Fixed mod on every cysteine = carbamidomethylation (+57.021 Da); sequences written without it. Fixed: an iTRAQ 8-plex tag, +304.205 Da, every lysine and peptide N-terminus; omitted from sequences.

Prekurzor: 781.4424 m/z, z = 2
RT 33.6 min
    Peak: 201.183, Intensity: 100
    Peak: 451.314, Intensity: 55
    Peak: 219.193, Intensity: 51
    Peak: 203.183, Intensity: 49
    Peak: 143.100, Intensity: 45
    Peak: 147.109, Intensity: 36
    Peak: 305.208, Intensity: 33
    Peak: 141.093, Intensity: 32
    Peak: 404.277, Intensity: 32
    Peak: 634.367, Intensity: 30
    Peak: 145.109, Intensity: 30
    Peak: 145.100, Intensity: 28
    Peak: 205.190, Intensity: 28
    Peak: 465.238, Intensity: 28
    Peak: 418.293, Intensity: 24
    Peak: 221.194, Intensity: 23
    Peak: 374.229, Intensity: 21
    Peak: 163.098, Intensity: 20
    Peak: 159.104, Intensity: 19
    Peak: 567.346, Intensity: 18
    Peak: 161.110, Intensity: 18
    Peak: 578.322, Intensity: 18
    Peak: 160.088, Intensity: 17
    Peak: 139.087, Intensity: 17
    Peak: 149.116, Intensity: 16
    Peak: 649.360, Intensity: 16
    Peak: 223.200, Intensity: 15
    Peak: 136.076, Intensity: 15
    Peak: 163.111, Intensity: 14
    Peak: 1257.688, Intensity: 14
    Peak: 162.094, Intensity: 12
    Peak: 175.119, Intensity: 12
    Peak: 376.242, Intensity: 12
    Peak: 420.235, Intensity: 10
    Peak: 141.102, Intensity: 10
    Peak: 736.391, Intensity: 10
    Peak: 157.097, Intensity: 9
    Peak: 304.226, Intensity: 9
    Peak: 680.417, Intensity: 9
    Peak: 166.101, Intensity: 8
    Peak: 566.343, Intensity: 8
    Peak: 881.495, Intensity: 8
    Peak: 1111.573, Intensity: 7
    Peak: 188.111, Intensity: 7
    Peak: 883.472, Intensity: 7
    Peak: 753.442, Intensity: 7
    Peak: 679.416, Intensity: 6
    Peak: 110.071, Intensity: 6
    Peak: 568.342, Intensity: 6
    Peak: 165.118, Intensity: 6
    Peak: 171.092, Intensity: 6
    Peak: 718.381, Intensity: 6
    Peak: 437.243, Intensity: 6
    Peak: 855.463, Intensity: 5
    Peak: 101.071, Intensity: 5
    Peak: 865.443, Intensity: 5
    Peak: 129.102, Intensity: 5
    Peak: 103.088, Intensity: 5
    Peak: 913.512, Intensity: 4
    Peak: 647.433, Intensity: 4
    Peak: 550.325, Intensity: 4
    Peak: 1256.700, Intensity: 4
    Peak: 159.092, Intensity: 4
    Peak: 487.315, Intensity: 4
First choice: CLASFIDK (0.99)
Precursor mass error: -5.9 ppm
Bond coverage: 7 of 7
Protein's organism: Microcystis aeruginosa
Measured neutral mass: 1560.870 Da
Order taken from the database: none
Interpreted peaks:
  305.208 cleaved tag
  437.243 a1
  451.314 y1
  465.238 b1
  550.325 a2
  566.343 y2
  578.322 b2
  649.360 b3
  679.416 y3
  718.381 b4-H2O
  736.391 b4
  855.463 a5
  865.443 b5-H2O
  883.472 b5
  913.512 y5
  1111.573 b7

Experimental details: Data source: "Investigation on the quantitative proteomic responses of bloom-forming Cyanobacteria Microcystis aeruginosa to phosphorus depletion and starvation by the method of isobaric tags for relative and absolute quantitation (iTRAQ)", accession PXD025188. Sample: Microcystis aeruginosa. Sample conditions: strain: FACHB-905; material: cells; medium: BG-11 with varied phosphorus; time: 7 days; mixed conditions: phosphorus 5.4 mg/L (2 replicates), 0.054 mg/L (3 replicates), 0 mg/L (3 replicates); fraction: SCX fraction 7. Enzymatic digestion was performed using trypsin. Instrument used: Q Exactive HF. Fragmentation used: HCD.